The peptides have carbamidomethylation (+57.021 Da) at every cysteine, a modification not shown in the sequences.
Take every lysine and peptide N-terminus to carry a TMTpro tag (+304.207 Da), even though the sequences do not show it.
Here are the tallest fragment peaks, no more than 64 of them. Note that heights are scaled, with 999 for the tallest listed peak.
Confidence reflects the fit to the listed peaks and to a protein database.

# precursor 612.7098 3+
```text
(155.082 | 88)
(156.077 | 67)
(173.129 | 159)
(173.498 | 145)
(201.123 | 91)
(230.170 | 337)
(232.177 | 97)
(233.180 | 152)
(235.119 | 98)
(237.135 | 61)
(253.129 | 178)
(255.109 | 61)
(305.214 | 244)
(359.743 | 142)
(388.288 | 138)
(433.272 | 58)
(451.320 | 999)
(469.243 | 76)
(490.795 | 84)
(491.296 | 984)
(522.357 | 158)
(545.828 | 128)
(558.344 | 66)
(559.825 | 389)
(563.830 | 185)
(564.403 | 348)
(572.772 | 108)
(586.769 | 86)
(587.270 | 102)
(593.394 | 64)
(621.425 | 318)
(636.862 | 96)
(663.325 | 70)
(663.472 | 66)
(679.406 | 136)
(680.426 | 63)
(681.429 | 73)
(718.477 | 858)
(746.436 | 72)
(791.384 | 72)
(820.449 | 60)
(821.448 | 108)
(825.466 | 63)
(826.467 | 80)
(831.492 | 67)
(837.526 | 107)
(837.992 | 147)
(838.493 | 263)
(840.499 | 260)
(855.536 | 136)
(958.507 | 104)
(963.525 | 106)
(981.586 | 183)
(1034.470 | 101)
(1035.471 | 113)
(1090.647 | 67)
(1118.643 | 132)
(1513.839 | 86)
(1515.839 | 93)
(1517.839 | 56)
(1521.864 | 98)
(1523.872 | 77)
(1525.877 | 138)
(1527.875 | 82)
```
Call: KEDHPGIK - almost certain, 99%
Formula: C64[13C]21H141N15[15N]6O22
Monoisotopic mass: 1835.1087 Da
Error: -0.6 ppm
Explained intensity: 49%
Bond coverage: 5 of 7
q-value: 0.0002
Source protein: Glutathione S-transferase omega-1 (Gsto1, Q9Z339)
Residues: 136-143
Organism: Rattus norvegicus
Stretches of unproven order: K1-D3
Ions assigned: 155.082 internal PG; 235.119 internal HP; 305.214 intact tag; 359.743 y4++; 451.320 y1; 491.296 b3++; 559.825 b4++; 564.403 y2; 621.425 y3; 636.862 b6++; 718.477 y4; 855.536 y5; 981.586 b3; 1090.647 a4; 1118.643 b4

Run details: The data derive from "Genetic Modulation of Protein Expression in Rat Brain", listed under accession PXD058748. Sample source (organism): Rattus norvegicus. Sample details: material: whole brain. The enzyme used for digestion was trypsin. MS2 spectra: HCD, acquired on Orbitrap Fusion.